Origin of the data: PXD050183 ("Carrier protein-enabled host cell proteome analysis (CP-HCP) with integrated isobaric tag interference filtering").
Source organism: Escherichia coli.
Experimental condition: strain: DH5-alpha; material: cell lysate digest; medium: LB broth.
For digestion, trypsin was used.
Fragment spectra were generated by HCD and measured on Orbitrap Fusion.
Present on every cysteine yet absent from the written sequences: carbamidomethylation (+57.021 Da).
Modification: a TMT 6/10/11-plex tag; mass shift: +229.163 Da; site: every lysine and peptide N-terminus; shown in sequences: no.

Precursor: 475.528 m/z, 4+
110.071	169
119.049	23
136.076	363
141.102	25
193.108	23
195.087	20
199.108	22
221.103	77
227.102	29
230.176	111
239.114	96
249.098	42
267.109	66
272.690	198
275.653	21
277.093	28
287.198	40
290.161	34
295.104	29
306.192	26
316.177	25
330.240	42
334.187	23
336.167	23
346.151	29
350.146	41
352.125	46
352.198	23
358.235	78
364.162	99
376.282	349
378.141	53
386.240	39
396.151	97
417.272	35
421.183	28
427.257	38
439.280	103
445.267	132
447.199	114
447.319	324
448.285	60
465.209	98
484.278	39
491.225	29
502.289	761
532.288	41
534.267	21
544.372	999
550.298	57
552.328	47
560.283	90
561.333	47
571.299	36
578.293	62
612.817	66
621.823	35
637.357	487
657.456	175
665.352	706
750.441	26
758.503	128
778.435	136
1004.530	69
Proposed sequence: GASGYLPEHTLPAK
Conf.: secure
Modifications: only the fixed ones
Chemical formula: C81[13C]8H141N19[15N]2O24
Calculated mass: 1898.0667 Da
Share of listed intensity explained: 81%
Bond coverage: 12 of 13
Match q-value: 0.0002
Protein's organism: Escherichia coli
Observed mass: 1898.083 Da
Order not fixed by the main ion series: P7-E8
Fragment matches:
376.282 y(1)+
447.319 y(2)+
544.372 y(3)+
272.690 y(3)++
657.456 y(4)+
758.503 y(5)+
448.285 y(6)++
561.333 y(8)++
287.198 b(1)+
358.235 b(2)+
445.267 b(3)+
502.289 b(4)+
665.352 b(5)+
778.435 b(6)+
1004.530 b(8)+
571.299 b(9)++
621.823 b(10)++
439.280 y(6)-H2O++
552.328 y(8)-H2O++
427.257 b(3)-H2O+
484.278 b(4)-H2O+
612.817 b(10)-H2O++
330.240 a(2)+
417.272 a(3)+
637.357 a(5)+
750.441 a(6)+
199.108 internal PE-CO
221.103 internal HT-H2O
227.102 internal PE
239.114 internal HT
249.098 internal EH-H2O
267.109 internal EH
110.071 immonium H
136.076 immonium Y